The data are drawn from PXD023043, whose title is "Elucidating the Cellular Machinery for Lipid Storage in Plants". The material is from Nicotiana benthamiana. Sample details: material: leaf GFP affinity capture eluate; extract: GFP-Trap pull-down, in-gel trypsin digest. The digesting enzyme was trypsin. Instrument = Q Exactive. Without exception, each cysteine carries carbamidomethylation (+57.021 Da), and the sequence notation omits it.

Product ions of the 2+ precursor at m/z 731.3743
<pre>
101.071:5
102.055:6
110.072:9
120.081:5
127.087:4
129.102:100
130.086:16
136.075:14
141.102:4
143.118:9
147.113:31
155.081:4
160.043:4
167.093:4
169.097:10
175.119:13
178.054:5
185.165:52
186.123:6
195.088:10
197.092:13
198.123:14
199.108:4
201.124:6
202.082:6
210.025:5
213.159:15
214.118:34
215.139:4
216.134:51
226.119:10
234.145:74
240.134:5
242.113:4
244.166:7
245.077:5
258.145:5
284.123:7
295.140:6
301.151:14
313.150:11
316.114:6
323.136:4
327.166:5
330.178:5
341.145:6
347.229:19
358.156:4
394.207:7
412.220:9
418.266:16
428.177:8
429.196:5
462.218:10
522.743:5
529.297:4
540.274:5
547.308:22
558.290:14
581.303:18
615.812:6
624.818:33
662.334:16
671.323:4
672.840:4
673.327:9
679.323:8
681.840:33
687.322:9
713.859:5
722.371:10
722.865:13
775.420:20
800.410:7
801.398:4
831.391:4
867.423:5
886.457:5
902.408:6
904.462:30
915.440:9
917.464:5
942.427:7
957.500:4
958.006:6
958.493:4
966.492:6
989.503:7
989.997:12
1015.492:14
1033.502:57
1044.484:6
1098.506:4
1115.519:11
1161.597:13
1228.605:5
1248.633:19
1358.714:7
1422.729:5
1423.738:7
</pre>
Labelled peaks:
| m/z | ion |
|---|---|
| 129.10 | y1-H2O |
| 234.15 | y2 |
| 1033.50 | y9 |
| 216.13 | y2-H2O |
| 214.12 | b2 |
| 624.82 | y11^2 |
| 681.84 | y12^2 |
| 147.11 | y1 |
| 904.46 | y8 |
| 547.31 | y5 |
| 775.42 | y7 |
| 1248.63 | y11 |
| 347.23 | y3 |
| 581.30 | y10^2 |
| 418.27 | y4 |
| 130.09 | y1-NH3 |
| 662.33 | y6 |
| 558.29 | b5 |
| 301.15 | b3 |
| 1015.49 | y9-H2O |
| 1161.60 | y10 |
| 722.87 | prec-NH3^2 |
| 197.09 | b2-NH3 |
| 1115.52 | b10 |
| 722.37 | prec-H2O^2 |
| 412.22 | b4-NH3 |
| 673.33 | y12-NH3^2 |
| 915.44 | b8 |
| 284.12 | b3-NH3 |
| 800.41 | b7 |
| 202.08 | int NS |
| 102.06 | imm(E) |
| 615.81 | y11-H2O^2 |
| 1044.48 | b9 |
| 186.12 | a2 |
| 201.12 | int LS |
| 316.11 | int DEA |
| 429.20 | int LDEA |
| 240.13 | int KE-H2O |
| 522.74 | b9^2 |
| 330.18 | int NSK |
| 540.27 | b5-H2O |
| 245.08 | int DE |
| 1228.61 | b11 |
| 258.15 | int KE |
| 886.46 | y8-H2O |
| 672.84 | y12-H2O^2 |
| 529.30 | y5-H2O |
Likeliest peptide: VNSKEELDEALSK
ID confidence: 0.99
Modified residues: none
Calculated mass: 1460.7359 Da
Error: -1.2 ppm
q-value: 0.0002